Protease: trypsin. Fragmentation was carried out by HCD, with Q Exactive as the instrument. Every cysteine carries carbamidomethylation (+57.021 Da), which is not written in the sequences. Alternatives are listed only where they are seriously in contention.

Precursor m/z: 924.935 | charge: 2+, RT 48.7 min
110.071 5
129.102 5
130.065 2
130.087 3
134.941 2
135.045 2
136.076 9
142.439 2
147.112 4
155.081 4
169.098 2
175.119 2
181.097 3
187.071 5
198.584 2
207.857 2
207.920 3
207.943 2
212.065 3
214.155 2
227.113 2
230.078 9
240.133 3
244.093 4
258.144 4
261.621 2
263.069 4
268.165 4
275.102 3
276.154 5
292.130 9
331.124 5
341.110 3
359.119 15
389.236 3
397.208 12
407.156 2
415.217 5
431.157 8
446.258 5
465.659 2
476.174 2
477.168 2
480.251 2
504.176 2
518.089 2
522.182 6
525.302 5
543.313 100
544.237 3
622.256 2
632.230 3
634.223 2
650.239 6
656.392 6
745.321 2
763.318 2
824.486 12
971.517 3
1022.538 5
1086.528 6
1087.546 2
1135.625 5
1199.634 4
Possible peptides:
- DGGEYQIDM(+15.99)PAIPGLEK (prob. 99%)
Calculated mass: 1847.8611 Da; Matched intensity: 79%; Bonds covered: 13 of 16; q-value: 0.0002; Order taken from the database: D1-G3, P10-A11
Identified fragments:
110.071 5 ?
129.102 5 y1-H2O
130.065 2 ?
130.087 3 y1-NH3
134.941 2 ?
135.045 2 ?
136.076 9 immonium Y
142.439 2 ?
147.112 4 y1
155.081 4 int PG
169.098 2 int PA
175.119 2 ?
181.097 3 ?
187.071 5 int GE
198.584 2 ?
207.857 2 ?
207.920 3 ?
207.943 2 ?
212.065 3 b3-H2O
214.155 2 ?
227.113 2 ?
230.078 9 b3
240.133 3 ?
244.093 4 int GGE
258.144 4 y2-H2O
261.621 2 ?
263.069 4 int DM(+15.99)
268.165 4 int IPG
275.102 3 ?
276.154 5 y2
292.130 9 int YQ
331.124 5 a4
341.110 3 b4-H2O
359.119 15 b4
389.236 3 y3
397.208 12 int PGLE
407.156 2 int GGEY
415.217 5 ?
431.157 8 int DM(+15.99)PA
446.258 5 y4
465.659 2 ?
476.174 2 ?
477.168 2 ?
480.251 2 ?
504.176 2 b5-H2O
518.089 2 ?
522.182 6 b5
525.302 5 y5-H2O
543.313 100 y5
544.237 3 ?
622.256 2 ?
632.230 3 b6-H2O
634.223 2 ?
650.239 6 b6
656.392 6 y6
745.321 2 b7-H2O
763.318 2 b7
824.486 12 y8
971.517 3 y9
1022.538 5 ?
1086.528 6 ?
1087.546 2 ?
1135.625 5 y11-CH4SO
1199.634 4 y11